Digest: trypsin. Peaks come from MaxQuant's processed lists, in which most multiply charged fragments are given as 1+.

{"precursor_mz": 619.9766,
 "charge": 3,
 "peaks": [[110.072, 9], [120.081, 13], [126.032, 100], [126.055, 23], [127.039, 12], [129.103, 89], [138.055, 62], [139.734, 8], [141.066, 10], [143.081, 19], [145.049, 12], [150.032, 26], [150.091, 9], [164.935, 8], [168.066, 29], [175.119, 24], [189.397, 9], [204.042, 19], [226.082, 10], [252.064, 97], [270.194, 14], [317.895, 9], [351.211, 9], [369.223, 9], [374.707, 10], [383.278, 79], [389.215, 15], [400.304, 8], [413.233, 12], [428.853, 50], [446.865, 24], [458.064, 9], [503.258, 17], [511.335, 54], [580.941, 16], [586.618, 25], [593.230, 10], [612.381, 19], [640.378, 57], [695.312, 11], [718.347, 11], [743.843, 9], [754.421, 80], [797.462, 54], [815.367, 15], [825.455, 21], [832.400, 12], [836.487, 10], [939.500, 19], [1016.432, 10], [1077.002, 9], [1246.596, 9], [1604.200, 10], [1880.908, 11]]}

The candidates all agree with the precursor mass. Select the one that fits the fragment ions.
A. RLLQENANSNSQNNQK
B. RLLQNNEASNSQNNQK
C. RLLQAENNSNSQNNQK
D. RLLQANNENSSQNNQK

Choose A, RLLQENANSNSQNNQK. Matched b and y ions per candidate: 12 for A, 8 for B, 10 for C and 7 for D.

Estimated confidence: 99%
Peak assignments: y1-H2O (129.103) | b2 (270.194) | b3 (383.278) | y3 (389.215) | b7²⁺ (413.233) | y4 (503.258) | b4 (511.335) | a5 (612.381) | b5 (640.378) | y6 (718.347) | b6 (754.421) | a7 (797.462) | y7-NH3 (815.367) | b7 (825.455) | y7 (832.400) | b8 (939.500) | y9-NH3 (1016.432)